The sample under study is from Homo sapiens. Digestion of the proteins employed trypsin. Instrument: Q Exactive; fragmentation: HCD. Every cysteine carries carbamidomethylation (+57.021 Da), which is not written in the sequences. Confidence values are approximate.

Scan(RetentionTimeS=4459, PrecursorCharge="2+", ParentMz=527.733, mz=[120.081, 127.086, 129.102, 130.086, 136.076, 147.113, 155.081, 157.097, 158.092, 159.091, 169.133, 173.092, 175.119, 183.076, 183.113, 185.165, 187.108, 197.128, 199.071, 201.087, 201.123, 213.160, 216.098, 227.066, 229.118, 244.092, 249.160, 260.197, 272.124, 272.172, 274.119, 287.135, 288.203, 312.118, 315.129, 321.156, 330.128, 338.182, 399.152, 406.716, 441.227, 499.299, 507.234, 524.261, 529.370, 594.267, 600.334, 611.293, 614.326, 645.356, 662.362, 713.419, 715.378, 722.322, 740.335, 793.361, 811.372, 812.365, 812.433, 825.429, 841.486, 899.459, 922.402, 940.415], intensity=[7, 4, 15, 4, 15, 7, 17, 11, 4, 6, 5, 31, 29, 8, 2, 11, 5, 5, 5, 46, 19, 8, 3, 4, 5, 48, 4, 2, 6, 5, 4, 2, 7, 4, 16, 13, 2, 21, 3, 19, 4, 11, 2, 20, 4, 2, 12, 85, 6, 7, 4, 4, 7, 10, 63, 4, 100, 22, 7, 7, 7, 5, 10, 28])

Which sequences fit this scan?
[Carbamyl]-AEAESWYR
Reliability: strong

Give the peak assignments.
811.372: y6, 611.293: y4, 740.335: y5, 244.092: b2, 201.087: int EA, 173.092: int EA-28, 175.119: y1, 940.415: y7, 338.182: y2, 524.261: y3, 315.129: b3, 136.076: Y immonium, 321.156: y2-17, 922.402: y7-18, 722.322: y5-18, 183.076: int EA-18, 159.091: W immonium, 158.092: y1-17, 793.361: y6-18, 312.118: int EAE-18, 274.119: int SW, 216.098: a2, 330.128: int EAE, 287.135: a3, 594.267: y4-17, 507.234: y3-17

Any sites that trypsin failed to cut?
No site was missed.

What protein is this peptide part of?
Keratin, type II cuticular Hb3 (KRT83, P78385), residues 296 to 303; number of other genes with the same peptide: 4.

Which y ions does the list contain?
y1, y2, y3, y4, y5, y6 and y7.

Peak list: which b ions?
b2 and b3.